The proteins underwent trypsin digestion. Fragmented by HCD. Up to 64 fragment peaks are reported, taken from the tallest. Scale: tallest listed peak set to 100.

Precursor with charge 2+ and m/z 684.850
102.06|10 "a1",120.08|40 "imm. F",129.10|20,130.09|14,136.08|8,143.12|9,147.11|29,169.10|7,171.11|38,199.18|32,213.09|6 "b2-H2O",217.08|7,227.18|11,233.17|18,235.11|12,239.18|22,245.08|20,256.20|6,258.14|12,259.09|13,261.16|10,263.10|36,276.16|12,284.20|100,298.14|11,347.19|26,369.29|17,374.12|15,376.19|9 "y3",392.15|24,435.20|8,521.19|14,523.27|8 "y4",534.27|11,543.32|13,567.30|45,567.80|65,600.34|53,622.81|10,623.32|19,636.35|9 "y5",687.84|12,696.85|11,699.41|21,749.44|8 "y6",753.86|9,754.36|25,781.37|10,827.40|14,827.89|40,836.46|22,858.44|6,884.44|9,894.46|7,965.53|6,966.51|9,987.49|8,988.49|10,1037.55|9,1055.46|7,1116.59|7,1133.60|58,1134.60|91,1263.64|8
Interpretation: ETQNFLIFNSR (75%)